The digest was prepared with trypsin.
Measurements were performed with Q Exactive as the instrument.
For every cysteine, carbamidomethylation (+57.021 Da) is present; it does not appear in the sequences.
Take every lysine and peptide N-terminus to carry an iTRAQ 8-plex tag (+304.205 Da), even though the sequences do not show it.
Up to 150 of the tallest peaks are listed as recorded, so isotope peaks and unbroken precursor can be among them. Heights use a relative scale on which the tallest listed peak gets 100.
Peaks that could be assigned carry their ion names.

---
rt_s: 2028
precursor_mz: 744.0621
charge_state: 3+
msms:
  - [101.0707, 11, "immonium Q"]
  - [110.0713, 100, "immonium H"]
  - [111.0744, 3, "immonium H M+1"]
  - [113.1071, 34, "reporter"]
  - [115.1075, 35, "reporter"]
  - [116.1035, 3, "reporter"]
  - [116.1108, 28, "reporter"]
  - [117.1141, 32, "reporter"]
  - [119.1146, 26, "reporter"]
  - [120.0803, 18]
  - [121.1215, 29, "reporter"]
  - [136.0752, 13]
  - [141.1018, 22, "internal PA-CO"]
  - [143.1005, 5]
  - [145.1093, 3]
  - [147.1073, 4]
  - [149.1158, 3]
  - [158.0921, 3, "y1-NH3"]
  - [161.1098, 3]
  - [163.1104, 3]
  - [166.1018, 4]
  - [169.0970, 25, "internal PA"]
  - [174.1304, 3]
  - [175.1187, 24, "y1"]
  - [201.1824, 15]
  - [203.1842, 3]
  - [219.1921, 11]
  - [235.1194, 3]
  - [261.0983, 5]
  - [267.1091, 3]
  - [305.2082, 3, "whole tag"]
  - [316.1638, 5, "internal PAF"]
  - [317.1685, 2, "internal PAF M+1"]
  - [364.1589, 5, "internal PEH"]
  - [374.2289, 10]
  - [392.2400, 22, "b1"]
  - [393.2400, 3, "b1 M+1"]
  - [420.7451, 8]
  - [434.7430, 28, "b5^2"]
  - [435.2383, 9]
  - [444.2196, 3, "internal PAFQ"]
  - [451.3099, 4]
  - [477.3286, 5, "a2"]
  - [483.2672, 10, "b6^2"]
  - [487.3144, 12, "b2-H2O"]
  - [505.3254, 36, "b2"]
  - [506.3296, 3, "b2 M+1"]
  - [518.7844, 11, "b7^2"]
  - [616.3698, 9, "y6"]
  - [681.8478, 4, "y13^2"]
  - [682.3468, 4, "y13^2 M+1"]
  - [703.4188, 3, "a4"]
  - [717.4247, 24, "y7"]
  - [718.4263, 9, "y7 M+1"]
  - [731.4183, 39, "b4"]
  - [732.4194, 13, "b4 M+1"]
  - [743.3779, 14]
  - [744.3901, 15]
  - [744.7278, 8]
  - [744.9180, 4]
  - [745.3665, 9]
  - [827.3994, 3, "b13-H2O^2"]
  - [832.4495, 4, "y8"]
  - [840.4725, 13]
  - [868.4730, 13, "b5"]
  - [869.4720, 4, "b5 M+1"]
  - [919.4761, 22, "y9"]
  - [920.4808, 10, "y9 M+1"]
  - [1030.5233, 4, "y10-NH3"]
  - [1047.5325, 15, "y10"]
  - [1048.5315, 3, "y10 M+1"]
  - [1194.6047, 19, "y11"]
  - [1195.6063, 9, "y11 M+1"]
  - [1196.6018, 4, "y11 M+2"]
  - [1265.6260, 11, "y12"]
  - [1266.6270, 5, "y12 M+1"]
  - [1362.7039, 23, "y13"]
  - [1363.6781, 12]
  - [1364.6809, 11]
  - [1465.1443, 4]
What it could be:
1. SLPEHPAFQSDTGISALR - high
Modifications: only the fixed ones | Theoretical neutral mass: 2229.1696 Da | Share of listed intensity explained: 78% | Bonds covered: 12 of 17 | Measured neutral mass: 2229.164 Da